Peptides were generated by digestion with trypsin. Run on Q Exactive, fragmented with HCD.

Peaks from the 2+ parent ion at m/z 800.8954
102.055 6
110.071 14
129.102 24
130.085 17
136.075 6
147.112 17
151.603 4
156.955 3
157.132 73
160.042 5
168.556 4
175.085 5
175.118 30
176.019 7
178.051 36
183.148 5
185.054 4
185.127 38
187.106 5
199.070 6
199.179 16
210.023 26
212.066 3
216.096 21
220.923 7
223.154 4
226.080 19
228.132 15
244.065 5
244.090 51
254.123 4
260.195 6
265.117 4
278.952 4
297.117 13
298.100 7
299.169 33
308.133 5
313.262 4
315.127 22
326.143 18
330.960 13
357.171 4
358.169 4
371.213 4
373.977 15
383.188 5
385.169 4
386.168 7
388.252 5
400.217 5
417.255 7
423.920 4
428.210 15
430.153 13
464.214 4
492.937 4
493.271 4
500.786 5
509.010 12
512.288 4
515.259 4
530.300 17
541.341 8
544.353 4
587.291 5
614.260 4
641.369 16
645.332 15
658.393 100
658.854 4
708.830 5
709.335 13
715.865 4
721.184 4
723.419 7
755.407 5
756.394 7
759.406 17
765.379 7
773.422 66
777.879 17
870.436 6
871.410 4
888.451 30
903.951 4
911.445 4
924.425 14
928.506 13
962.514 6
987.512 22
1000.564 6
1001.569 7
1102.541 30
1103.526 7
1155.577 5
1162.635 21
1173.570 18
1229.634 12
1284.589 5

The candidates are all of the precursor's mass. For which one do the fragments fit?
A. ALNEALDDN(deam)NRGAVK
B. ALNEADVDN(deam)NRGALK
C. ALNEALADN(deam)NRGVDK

Candidate B: ALNEADVDN(deam)NRGALK.

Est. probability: 0.99
Peak annotations: 102.06 (immonium E) | 129.10 (y1-H2O) | 130.09 (y1-NH3) | 147.11 (y1) | 157.13 (a2) | 185.13 (b2) | 216.10 (int. NE-CO) | 226.08 (int. NE-H2O) | 228.13 (int. LN) | 244.09 (int. NE) | 260.20 (y2) | 297.12 (int. NEA-H2O) | 299.17 (b3) | 315.13 (int. NEA) | 357.17 (int. LNE) | 388.25 (y4) | 400.22 (a4) | 428.21 (b4) | 430.15 (int. NEAD) | 544.35 (y5) | 587.29 (y11^2+) | 641.37 (y6-NH3) | 658.39 (y6) | 708.83 (y13^2+) | 756.39 (y7-NH3) | 765.38 (y14^2+) | 773.42 (y7) | 870.44 (y8-H2O) | 871.41 (y8-NH3) | 888.45 (y8) | 987.51 (y9) | 1102.54 (y10) | 1155.58 (y11-H2O) | 1173.57 (y11)